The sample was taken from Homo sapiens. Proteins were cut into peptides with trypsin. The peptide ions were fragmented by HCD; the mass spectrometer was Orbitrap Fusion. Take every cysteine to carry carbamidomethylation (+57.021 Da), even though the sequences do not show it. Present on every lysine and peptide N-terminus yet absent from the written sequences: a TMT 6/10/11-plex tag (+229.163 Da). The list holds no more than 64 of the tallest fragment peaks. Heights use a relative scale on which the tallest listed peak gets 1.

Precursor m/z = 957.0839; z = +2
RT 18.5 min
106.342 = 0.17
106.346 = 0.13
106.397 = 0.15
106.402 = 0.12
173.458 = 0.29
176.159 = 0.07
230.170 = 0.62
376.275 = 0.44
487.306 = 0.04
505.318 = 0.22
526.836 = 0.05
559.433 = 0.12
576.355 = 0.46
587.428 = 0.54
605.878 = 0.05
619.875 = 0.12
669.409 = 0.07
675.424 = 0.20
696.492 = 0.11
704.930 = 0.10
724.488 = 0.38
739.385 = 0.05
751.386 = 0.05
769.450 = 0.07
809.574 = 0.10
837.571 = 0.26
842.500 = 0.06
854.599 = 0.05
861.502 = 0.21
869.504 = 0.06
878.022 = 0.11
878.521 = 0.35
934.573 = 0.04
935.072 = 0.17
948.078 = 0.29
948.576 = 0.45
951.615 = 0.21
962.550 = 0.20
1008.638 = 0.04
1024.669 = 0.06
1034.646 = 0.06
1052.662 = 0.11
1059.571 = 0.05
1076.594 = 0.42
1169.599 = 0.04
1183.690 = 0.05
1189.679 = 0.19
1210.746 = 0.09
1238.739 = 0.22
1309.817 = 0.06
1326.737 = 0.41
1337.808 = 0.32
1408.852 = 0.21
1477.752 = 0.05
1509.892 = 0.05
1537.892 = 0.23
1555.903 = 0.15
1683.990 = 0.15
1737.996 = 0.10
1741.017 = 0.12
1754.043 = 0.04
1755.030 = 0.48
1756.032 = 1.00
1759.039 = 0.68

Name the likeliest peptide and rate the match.
KHINTWVAEK
Confidence: confident, 99%

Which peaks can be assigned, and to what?
230.170 tag ion, 376.275 y1, 487.306 y2-H2O, 505.318 y2, 526.836 b5^2, 559.433 a1, 576.355 y3, 587.428 b1, 619.875 b6^2, 669.409 b7^2, 675.424 y4, 696.492 a2, 704.930 b8^2, 724.488 b2, 769.450 b9^2, 809.574 a3, 837.571 b3, 861.502 y5, 948.078 precursor-H2O^2, 948.576 precursor-NH3^2, 951.615 b4, 962.550 y6, 1024.669 a5, 1034.646 b5-H2O, 1052.662 b5, 1059.571 y7-NH3, 1076.594 y7, 1189.679 y8, 1210.746 a6, 1238.739 b6, 1309.817 a7, 1326.737 y9, 1337.808 b7, 1408.852 b8, 1509.892 a9, 1537.892 b9

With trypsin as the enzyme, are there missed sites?
Total missed: 1 (after K1).